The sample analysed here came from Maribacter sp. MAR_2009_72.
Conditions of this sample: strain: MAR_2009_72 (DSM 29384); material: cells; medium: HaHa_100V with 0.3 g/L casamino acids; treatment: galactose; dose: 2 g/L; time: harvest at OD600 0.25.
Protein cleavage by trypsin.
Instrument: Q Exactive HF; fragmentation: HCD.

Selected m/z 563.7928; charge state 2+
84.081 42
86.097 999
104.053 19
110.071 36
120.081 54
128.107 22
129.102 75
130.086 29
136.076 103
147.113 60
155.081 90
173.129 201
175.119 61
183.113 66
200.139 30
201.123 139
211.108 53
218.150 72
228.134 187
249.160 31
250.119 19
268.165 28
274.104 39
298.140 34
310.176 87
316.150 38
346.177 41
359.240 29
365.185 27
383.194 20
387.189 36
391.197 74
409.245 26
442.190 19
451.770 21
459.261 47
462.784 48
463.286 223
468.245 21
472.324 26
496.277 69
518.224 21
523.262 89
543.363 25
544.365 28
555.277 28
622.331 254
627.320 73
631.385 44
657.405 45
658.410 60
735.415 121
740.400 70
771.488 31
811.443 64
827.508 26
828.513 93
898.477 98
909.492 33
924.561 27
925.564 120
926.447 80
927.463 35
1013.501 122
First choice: ISDALMSVYK (99%)
Modifications: none
Calculated mass: 1125.5740 Da
Precursor error: -2.6 ppm
Backbone bonds with an ion: 9 of 9
Neutral mass: 1125.571 Da
Order not fixed by the main ion series: none
Ion assignments:
84.081	imm. K-NH3
86.097	imm. L/I
104.053	imm. M
129.102	y(1)-H2O
130.086	y(1)-NH3
136.076	imm. Y
147.113	y(1)
173.129	a(2)
183.113	b(2)-H2O
201.123	b(2)
274.104	internal SDA
298.140	b(3)-H2O
310.176	y(2)
316.150	b(3)
387.189	b(4)
409.245	y(3)
496.277	y(4)
555.277	p-NH3++
627.320	y(5)
740.400	y(6)
811.443	y(7)
1013.501	y(9)
Apparently also in the isolation window: VTPGLNAIALR (2+), giving y(1) 175.119, y(3) 359.240, y(4) 472.324, y(5) 543.363, y(6) 657.405, y(8) 827.508, y(9) 924.561